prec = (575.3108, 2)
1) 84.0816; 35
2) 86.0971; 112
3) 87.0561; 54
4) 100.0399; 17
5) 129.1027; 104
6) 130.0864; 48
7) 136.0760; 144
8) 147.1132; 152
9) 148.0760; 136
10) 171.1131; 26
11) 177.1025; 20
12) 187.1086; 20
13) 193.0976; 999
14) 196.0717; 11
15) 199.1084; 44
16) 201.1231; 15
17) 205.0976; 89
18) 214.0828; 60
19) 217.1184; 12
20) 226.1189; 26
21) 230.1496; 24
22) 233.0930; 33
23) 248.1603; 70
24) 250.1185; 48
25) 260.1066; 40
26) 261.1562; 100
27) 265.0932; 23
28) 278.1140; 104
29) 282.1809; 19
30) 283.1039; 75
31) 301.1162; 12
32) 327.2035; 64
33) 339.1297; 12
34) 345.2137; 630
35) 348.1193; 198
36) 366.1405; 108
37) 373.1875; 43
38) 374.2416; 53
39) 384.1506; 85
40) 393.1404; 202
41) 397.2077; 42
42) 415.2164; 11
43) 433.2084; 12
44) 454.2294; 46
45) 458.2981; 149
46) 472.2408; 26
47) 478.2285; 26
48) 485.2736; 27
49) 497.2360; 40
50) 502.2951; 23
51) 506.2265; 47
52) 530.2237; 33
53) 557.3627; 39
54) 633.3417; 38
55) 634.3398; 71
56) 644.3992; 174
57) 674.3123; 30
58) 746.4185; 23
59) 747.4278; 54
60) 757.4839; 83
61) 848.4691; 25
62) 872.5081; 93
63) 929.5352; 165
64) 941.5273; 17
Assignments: y1 at 147.1132 | y2 at 248.1603 | y3 at 345.2137 | y4 at 458.2981 | y5 at 557.3627 | y6 at 644.3992 | y7 at 757.4839 | y8 at 872.5081 | y9 at 929.5352 | b2 at 278.1140 | b3 at 393.1404 | b4 at 506.2265 | y1-H2O at 129.1027 | y1-NH3 at 130.0864 | y2-H2O at 230.1496 | y3-H2O at 327.2035 | b2-H2O at 260.1066 | b6-H2O at 674.3123 | a1 at 193.0976 | a2 at 250.1185 | a4 at 478.2285 | int(PT-CO) at 171.1131 | int(SV) at 187.1086 | int(PT) at 199.1084 | int(LS) at 201.1231 | int(DLSV) at 415.2164 | imm. K-NH3 at 84.0816 | imm. L/I at 86.0971 | imm. Y at 136.0760
Top hit: (+57.02)-YGDLSVLPTK
Confidence: 90%
Elemental formula: C52H84N12O17 | Theoretical neutral mass: 1148.6077 Da | Mass error: -0.6 ppm | Intensity explained: 69% | Bond coverage: 9 of 9 | Neutral mass: 1148.607 Da | Residues whose order the peaks leave open: none

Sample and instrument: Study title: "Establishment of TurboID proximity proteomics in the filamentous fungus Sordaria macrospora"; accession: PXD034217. Sampled organism(s): Sordaria macrospora. Sample details: material: mycelium; medium: Sordaria Westergaard's medium with 50 nM biotin and 40 mg/L arginine; time: 4 days growth; treatment: biotin boost 10 µM, 30 min; extract: biotin affinity purification (Strep-Tactin). Protease used: trypsin. Measurements were performed with Q Exactive HF as the instrument. Peaks come from MaxQuant's processed lists, in which most multiply charged fragments are given as 1+.